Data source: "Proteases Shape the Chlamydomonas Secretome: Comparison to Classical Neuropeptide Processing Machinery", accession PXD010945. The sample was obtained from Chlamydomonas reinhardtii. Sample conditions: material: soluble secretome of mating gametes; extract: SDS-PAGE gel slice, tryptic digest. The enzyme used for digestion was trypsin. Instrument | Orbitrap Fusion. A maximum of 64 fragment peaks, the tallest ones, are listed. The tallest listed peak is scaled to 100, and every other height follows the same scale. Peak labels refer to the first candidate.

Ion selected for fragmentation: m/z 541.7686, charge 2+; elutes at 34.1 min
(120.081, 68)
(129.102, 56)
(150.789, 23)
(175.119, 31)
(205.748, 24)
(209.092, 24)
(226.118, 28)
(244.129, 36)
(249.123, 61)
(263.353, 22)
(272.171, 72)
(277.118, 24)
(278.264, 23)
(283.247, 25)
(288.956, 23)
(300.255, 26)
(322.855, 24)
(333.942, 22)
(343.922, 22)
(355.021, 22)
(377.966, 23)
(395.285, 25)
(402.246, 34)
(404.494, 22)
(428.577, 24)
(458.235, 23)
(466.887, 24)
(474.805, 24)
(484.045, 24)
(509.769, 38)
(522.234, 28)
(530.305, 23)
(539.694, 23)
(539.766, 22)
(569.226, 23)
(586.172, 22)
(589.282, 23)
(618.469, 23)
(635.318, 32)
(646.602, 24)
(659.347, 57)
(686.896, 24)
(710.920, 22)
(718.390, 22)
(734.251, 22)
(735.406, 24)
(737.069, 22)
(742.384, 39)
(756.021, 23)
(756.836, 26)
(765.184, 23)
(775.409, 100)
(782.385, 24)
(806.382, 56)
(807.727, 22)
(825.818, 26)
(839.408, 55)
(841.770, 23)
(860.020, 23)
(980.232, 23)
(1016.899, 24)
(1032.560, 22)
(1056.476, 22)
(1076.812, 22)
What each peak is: 775.409: y7-CH4SO | 120.081: imm. F | 839.408: y7 | 509.769: p-CH4SO²⁺ | 244.129: b2 | 635.318: y5 | 175.119: y1 | 226.118: b2-H2O | 522.234: y4 | 782.385: y6 | 458.235: y4-CH4SO | 718.390: y6-CH4SO
Hits:
  DKGFIAEM[+15.9949]R: 0.99
Mods: oxidation on M8; Chemical formula: C46H75N13O15S; Monoisotopic mass: 1081.5226 Da; Error: +0.0 ppm; Matched intensity: 25%; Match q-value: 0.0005; Source protein: heme oxygenase (biliverdin-producing) (CHLRE_10g423500v5, A0A2K3D9D4); Protein positions: 54-62; Species: Chlamydomonas reinhardtii; Neutral mass: 1081.523 Da; Residues the ladder does not order: D1-K2, A6-M8